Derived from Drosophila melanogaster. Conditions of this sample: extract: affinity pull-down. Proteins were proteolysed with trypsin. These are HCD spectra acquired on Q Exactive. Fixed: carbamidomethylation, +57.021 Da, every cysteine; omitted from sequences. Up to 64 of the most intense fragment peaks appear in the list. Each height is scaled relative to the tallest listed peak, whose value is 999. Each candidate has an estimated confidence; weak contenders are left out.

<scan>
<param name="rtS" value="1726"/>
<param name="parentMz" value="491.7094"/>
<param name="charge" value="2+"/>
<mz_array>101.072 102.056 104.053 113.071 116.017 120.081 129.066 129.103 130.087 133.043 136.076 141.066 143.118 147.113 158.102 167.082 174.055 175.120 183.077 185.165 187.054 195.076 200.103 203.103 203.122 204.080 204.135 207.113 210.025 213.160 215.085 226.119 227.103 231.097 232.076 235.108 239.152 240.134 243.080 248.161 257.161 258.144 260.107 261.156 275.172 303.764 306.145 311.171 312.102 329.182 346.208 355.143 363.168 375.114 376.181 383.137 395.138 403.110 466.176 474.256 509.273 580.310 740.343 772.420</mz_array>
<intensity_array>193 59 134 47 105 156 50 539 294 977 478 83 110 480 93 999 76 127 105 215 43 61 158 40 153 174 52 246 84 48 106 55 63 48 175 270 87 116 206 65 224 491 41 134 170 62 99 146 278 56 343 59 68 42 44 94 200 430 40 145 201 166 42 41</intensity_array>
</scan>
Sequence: (pyro)-QMCAYAQK
Assignment confidence: confident
PTMs: cyclisation to pyroglutamate on the N-terminus
Calculated mass: 981.4048 Da
Intensity explained: 53%
Bond coverage: 6 of 7
Protein: Triosephosphate isomerase (Tpi, P29613)
Position in protein: 145-152
Protein's organism: Drosophila melanogaster
Order not shown by the fragments: Q1-M2
Fragment matches: 101.072 [imm Q], 104.053 [imm M], 129.103 [y1-18], 130.087 [y1-17], 133.043 [imm C(cam)], 136.076 [imm Y], 147.113 [y1], 215.085 [a2], 243.080 [b2], 257.161 [y2-18], 258.144 [y2-17], 275.172 [y2], 306.145 [int AYA], 329.182 [y3-17], 346.208 [y3], 363.168 [int YAQ], 375.114 [a3], 395.138 [int CAY], 403.110 [b3], 466.176 [int CAYA], 509.273 [y4], 580.310 [y5], 740.343 [y6]